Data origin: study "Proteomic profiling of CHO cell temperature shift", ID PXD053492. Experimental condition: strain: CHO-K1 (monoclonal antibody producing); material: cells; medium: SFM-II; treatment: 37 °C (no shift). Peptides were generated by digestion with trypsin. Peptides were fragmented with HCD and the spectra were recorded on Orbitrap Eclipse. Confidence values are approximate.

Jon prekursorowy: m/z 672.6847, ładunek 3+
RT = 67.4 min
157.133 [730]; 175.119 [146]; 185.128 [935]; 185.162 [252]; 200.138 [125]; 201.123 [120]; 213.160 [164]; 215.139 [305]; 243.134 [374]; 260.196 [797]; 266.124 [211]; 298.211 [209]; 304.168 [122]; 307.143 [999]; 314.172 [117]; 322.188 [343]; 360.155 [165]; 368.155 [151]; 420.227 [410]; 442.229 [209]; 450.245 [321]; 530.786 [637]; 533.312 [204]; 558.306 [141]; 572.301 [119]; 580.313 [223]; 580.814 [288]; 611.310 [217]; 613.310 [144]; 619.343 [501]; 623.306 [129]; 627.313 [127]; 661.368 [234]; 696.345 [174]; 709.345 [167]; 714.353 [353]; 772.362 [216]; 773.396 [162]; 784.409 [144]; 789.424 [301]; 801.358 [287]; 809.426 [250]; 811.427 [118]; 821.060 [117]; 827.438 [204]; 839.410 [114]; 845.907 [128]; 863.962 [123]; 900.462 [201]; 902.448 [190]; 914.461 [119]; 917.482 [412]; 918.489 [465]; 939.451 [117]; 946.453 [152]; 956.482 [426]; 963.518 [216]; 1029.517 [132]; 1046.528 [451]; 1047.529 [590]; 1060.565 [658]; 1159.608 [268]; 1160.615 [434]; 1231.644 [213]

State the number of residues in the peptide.
Its length is 17 residues.

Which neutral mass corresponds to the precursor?
2015.032 Da, obtained as 3 × (m/z − 1.00728).

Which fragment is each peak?
| m/z | ion |
|---|---|
| 157.13 | a2 |
| 185.13 | b2 |
| 260.20 | y2 |
| 322.19 | b3 |
| 360.16 | internal PFD |
| 442.23 | internal PSEK |
| 450.25 | b4 |
| 530.79 | y9++ |
| 611.31 | y15+++ |
| 613.31 | b5 |
| 619.34 | y5 |
| 696.35 | b6-H2O |
| 714.35 | b6 |
| 809.43 | b7-H2O |
| 827.44 | b7 |
| 939.45 | b8-NH3 |
| 956.48 | b8 |
| 963.52 | y8 |
| 1060.57 | y9 |

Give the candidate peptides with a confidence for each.
ALHQYTLEPSEKPFDLK
Match probability: 99%
Alternatives: none
Probably co-isolated: LALEQQQLIC[+57.0215]K/2 at m/z 672.37, with b3 298.21, y2 307.14, y3 420.23, y4 533.31, y5 661.37, y6 789.42, b7 811.43, y7 917.48, y8 1046.53, y9 1159.61